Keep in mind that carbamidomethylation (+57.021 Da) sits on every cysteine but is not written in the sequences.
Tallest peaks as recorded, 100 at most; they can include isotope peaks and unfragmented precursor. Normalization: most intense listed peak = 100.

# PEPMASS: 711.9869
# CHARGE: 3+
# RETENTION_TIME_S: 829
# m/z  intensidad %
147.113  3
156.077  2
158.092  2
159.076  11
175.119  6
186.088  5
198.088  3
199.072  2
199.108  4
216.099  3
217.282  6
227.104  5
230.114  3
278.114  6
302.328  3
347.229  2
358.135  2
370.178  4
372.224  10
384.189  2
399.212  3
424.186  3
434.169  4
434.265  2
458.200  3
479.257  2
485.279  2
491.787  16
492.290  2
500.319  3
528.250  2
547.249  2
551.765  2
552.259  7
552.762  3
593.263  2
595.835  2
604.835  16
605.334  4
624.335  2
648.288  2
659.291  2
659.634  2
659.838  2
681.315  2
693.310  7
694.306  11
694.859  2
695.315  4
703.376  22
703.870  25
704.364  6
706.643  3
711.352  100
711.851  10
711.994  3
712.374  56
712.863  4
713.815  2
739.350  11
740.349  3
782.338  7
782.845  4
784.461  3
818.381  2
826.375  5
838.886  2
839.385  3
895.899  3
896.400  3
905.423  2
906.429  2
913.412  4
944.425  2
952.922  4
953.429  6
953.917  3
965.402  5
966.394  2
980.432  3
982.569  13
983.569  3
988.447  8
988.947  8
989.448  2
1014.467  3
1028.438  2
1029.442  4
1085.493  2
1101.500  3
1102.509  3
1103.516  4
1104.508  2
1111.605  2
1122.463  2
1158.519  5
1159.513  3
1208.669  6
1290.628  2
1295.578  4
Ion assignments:
175.12 → y1+
399.21 → y3+
528.25 → y4+
739.35 → y6+
370.18 → y6++
826.38 → y7+
913.41 → y8+
1014.47 → y9+
1101.50 → y10+
1158.52 → y11+
1295.58 → y12+
648.29 → y12++
713.82 → y13++
782.34 → y14++
838.89 → y15++
895.90 → y16++
952.92 → y17++
988.45 → y18++
159.08 → b2+
230.11 → b3+
458.20 → b5+
839.39 → b8+
980.43 → b19++
158.09 → y1-NH3+
944.43 → y17-NH3++
740.35 → y6+ isotope
782.85 → y14++ isotope
896.40 → y16++ isotope
953.43 → y17++ isotope
988.95 → y18++ isotope
989.45 → y18++ 2nd isotope
1102.51 → y10+ isotope
1159.51 → y11+ isotope
Sequence: SAANNIHMHGSTSSPNEHSR
Estimated confidence: confident, 99%
Molecular formula: C84H132N32O32S; Mass error: -0.8 ppm; Neutral mass: 2132.939 Da

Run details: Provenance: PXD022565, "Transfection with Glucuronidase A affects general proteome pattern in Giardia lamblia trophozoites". Sample organism: Giardia duodenalis assemblage B. Trophozoite pellets lysed in 8 M urea, reduced, alkylated, acetone precipitated, trypsin digested; 500 ng injected in triplicate on EASY-nLC 1000 C18 60 min gradient, Q Exactive HF, top-15 data-dependent acquisition. Recorded for this sample: strain: WBC6; material: trophozoites; genotype: wild type (untransfected); medium: modified TYI-S-33. The proteins had been digested by trypsin. The peptide ions were fragmented by HCD; the mass spectrometer was Q Exactive HF.